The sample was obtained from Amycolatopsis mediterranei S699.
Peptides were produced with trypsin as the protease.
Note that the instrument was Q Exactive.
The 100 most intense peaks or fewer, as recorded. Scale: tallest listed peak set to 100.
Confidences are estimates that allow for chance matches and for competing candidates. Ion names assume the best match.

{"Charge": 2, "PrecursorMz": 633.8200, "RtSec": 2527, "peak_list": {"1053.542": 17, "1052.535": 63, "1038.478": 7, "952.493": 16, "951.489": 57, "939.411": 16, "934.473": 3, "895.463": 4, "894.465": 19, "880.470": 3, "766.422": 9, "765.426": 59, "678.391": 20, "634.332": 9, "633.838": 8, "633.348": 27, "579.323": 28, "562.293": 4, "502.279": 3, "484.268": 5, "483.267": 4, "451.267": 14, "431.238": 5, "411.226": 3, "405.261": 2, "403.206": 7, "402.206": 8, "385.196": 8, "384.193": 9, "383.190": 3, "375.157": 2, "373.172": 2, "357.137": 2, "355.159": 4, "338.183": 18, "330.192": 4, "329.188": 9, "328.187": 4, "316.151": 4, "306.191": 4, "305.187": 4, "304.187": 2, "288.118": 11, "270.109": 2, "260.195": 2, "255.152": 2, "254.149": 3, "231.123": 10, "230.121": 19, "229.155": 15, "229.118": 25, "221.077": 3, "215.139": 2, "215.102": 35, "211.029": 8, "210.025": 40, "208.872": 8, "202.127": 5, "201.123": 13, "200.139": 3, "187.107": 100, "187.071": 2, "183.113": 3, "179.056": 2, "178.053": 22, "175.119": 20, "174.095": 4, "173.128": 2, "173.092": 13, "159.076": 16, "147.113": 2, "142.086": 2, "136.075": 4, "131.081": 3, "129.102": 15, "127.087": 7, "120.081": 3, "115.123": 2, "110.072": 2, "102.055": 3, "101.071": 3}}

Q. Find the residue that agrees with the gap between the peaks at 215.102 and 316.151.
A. The peaks are 101.049 apart, matching threonine (T) with residue mass 101.048.

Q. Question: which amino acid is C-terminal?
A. R, that is, arginine.

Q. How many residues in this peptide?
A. Residue count: 11.

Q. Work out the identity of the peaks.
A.
| m/z | ion |
|---|---|
| 101.071 | imm Q |
| 102.055 | imm E |
| 131.081 | internal TG-CO |
| 136.075 | imm Y |
| 159.076 | internal TG |
| 173.128 | internal VT-CO |
| 175.119 | y(1) |
| 183.113 | internal VT-H2O |
| 187.071 | internal GE |
| 187.107 | a(2) |
| 201.123 | internal VT |
| 202.127 | internal VT 13C |
| 215.102 | b(2) |
| 270.109 | internal TGE-H2O |
| 288.118 | internal TGE |
| 316.151 | b(3) |
| 338.183 | y(2) |
| 355.159 | b(4)-H2O |
| 373.172 | b(4) |
| 451.267 | y(3) |
| 562.293 | y(4)-NH3 |
| 579.323 | y(4) |
| 678.391 | y(5) |
| 765.426 | y(6) |
| 766.422 | y(6) 13C |
| 894.465 | y(7) |
| 895.463 | y(7) 13C |
| 951.489 | y(8) |
| 952.493 | y(8) 13C |
| 1052.535 | y(9) |
| 1053.542 | y(9) 13C |

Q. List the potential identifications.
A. DVTGESVQLYR [0.99]